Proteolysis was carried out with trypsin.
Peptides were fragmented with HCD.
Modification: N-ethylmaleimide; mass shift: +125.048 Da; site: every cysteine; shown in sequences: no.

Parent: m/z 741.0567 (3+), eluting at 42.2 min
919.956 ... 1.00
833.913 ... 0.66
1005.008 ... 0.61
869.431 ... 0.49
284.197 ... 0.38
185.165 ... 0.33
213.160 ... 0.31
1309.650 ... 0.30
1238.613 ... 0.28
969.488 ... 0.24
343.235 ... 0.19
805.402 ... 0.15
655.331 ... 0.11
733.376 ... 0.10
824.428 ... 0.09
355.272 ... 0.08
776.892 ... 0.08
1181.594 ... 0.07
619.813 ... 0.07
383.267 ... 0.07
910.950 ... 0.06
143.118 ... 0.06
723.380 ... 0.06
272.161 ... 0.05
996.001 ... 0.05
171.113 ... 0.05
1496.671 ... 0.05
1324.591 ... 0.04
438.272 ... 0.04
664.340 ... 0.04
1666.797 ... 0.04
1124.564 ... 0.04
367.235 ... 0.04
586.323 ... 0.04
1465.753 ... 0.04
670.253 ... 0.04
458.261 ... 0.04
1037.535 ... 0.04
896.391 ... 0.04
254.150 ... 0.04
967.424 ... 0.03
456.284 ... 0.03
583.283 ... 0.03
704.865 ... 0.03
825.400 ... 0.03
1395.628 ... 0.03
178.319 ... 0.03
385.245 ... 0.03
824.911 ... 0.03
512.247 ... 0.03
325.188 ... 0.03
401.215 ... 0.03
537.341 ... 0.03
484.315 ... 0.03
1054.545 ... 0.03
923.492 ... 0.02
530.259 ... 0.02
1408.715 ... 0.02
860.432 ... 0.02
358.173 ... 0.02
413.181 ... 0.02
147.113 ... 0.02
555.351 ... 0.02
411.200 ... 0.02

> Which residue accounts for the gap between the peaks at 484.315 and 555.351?
The residue mass of alanine (A) is 71.037, which matches the gap of 71.036.

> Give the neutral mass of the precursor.
Mass (neutral) 2220.148 Da, computed as (m/z − 1.00728) × 3.

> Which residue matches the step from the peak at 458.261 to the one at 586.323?
It works out to 128.062, which fits glutamine (Q) (residue mass 128.059).

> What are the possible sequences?
LVAVTAGGSGVAGGSNVTHQDPVK [99%]

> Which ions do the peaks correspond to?
147.113 -> y1, 343.235 -> y3, 458.261 -> y4, 586.323 -> y5, 723.380 -> y6, 824.428 -> y7, 923.492 -> y8, 1037.535 -> y9, 1124.564 -> y10, 1181.594 -> y11, 1238.613 -> y12, 619.813 -> y12++, 1309.650 -> y13, 655.331 -> y13++, 1408.715 -> y14, 704.865 -> y14++, 1465.753 -> y15, 733.376 -> y15++, 776.892 -> y16++, 805.402 -> y17++, 833.913 -> y18++, 869.431 -> y19++, 919.956 -> y20++, 969.488 -> y21++, 1005.008 -> y22++, 1054.545 -> y23++, 213.160 -> b2, 284.197 -> b3, 383.267 -> b4, 484.315 -> b5, 555.351 -> b6, 824.911 -> y18-H2O++, 825.400 -> y18-NH3++, 860.432 -> y19-H2O++, 910.950 -> y20-H2O++, 996.001 -> y22-H2O++, 537.341 -> b6-H2O, 185.165 -> a2, 355.272 -> a4, 143.118 -> int VA-CO, 171.113 -> int VA, 254.150 -> int AVT-H2O, 272.161 -> int AVT, 358.173 -> int GSNV

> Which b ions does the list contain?
b2, b3, b4, b5 and b6.